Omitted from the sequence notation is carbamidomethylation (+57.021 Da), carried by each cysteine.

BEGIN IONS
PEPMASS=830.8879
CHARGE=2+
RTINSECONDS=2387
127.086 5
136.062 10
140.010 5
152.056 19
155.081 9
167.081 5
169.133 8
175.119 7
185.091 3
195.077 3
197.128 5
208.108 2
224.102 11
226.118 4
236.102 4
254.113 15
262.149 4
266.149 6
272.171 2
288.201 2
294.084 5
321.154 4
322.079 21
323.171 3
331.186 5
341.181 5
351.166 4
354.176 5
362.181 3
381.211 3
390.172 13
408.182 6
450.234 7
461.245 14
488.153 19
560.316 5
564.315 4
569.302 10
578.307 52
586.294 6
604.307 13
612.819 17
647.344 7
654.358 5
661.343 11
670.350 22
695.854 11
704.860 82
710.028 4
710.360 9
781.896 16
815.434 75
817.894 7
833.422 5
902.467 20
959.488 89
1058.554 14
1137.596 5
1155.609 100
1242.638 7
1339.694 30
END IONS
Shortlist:
1) GPS[Phospho]PSPVGSPASVAQSR (very strong)
Elemental formula: C66H110N21O27P
Calculated monoisotopic mass: 1659.7618 Da
Intensity explained: 79%
Bond coverage: 13 of 16
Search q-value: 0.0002
Protein match: AT-rich interactive domain-containing protein 1A (ARID1A, O14497)
Assignments: 127.086 (a2); 155.081 (b2); 167.081 (int PS-H2O); 169.133 (int PV-CO); 175.119 (y1); 185.091 (int PS); 197.128 (int PV); 224.102 (b3-H3PO4); 262.149 (y2); 294.084 (a3); 321.154 (b4-H3PO4); 322.079 (b3); 341.181 (int SPVG); 381.211 (int PSPV); 461.245 (y4); 488.153 (b5-H2O); 560.316 (y5); 569.302 (y12-H2O++); 578.307 (y12++); 604.307 (b7-H3PO4); 612.819 (y13-H2O++); 647.344 (y6); 670.350 (y14++); 704.860 (y15-H3PO4++); 781.896 (prec-H3PO4++); 815.434 (y8); 902.467 (y9); 959.488 (y10); 1058.554 (y11); 1137.596 (y12-H2O); 1155.609 (y12); 1242.638 (y13); 1339.694 (y14)

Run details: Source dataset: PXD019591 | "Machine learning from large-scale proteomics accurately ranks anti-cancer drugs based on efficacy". Organism(s): Homo sapiens. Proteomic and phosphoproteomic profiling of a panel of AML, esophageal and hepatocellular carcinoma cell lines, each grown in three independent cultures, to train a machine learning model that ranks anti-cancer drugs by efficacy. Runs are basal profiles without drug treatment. Sample conditions: material: cancer cell line. For digestion, trypsin was used. Data acquired on Q Exactive Plus.